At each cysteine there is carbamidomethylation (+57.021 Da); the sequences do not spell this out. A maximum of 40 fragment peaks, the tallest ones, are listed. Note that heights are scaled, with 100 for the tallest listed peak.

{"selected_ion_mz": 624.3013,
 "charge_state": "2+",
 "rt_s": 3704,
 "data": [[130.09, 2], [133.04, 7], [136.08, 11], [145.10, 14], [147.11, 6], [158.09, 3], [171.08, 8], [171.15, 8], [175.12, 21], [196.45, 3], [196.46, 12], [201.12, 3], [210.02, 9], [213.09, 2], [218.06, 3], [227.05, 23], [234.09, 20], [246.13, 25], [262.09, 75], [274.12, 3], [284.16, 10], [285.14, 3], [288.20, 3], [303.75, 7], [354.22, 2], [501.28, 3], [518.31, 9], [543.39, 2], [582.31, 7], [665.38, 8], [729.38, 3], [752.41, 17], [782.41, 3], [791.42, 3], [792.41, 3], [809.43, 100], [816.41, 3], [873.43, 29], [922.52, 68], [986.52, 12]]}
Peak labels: Imm-C(cam) 133.04; y1-17 158.09; y1 175.12; a2 234.09; b2 262.09; y2 288.20; y4-64 518.31; y4 582.31; y5-64 665.38; y5 729.38; y6-64 752.41; y7-64 809.43; y6 816.41; y7 873.43; y8-64 922.52; y8 986.52
Hits:
- TCIGSFFM(+15.99)LR [0.99]
Theoretical neutral mass: 1246.5839 Da; Error: +3.4 ppm; Bond coverage: 7 of 9; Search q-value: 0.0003; Neutral mass: 1246.588 Da

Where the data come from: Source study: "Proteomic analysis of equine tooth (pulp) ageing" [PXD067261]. This one is from Equus caballus. Conditions of this sample: material: dental pulp of cheek tooth; extract: guanidine hydrochloride extract. Protease used: trypsin. Measurements were performed with Q Exactive HF as the instrument.